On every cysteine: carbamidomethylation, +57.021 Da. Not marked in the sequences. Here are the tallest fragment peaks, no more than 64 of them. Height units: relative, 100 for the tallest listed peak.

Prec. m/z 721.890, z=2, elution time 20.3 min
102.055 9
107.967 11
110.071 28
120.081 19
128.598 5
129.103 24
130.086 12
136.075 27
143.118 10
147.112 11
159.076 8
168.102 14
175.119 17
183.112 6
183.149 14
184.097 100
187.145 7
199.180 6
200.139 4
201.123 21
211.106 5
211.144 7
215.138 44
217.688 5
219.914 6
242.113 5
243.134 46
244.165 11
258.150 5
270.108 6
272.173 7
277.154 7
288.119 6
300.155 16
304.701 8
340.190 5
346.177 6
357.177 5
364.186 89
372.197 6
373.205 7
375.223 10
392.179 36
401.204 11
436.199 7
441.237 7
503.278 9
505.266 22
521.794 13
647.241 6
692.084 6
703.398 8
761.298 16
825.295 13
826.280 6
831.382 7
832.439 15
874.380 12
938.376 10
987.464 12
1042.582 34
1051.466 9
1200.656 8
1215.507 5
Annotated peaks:
| m/z | ion |
|---|---|
| 147.112 | y1 |
| 375.223 | y2 |
| 503.278 | y3 |
| 703.398 | y5 |
| 832.439 | y6 |
| 1042.582 | y8 |
| 521.794 | y8++ |
| 1200.656 | y10 |
| 243.134 | b2 |
| 300.155 | b3 |
| 401.204 | b4 |
| 129.103 | y1-H2O |
| 130.086 | y1-NH3 |
| 215.138 | a2 |
| 373.205 | a4 |
| 270.108 | int EGT-H2O |
| 288.119 | int EGT |
| 441.237 | int TPLE |
| 102.055 | E immonium |
Peptide: IEGTPLETVQK[Succinyl]K
Posterior probability: 99%
Modifications: succinylation on K11; Molecular formula: C63H107N15O23; Bond coverage: 8 of 11; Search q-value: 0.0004; From protein: NADH dehydrogenase [ubiquinone] 1 beta subcomplex subunit 3 (Ndufb3, Q9CQZ6); Protein positions: 30-41; Protein's organism: Mus musculus

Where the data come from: Biological source: Mus musculus. The study asks how lysine succinylation of brain proteins changes after intracerebral hemorrhage in mice. Hemorrhage was induced by collagenase injection into the left striatum, with saline-injected sham controls. Brain tissue was taken 3 days later for label-free quantitative succinylproteomics, with three biological replicates per group. Experimental condition: strain: C57BL/6; material: brain tissue; treatment: sham (saline injection); time: 3 days after surgery; extract: succinyllysine-enriched peptides. Digestion: trypsin. Instrument = Q Exactive HF; fragmentation = HCD.